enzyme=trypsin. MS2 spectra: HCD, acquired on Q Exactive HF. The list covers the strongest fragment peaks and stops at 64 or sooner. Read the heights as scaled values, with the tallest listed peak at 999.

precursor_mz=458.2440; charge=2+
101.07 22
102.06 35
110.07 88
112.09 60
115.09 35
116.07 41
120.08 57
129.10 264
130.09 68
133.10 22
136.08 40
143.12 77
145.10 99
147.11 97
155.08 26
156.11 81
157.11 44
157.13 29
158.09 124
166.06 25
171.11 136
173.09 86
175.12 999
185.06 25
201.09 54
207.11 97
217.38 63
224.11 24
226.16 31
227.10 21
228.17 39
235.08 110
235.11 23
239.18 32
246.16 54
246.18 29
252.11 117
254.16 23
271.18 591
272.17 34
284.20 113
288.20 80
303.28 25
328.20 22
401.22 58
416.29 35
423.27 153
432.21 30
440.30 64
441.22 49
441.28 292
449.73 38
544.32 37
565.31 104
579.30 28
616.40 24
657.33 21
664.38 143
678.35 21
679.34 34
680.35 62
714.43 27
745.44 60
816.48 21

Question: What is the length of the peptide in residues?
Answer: It has 7 residues.

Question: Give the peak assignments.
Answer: 175.12 -> y1 +R, 565.31 -> y4 +NLY, 664.38 -> y5 +V, 401.22 -> y6^2 +H, 252.11 -> b2 +NH, 157.11 -> y1-H2O, 158.09 -> y1-NH3, 235.08 -> b2-NH3, 224.11 -> a2, 449.73 -> p-NH3^2, 110.07 -> imm. H, 112.09 -> imm. R-NH3, 136.08 -> imm. Y

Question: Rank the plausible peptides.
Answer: NHVNLYR
ID confidence: probable, 90%
Alternative assignments: none in contention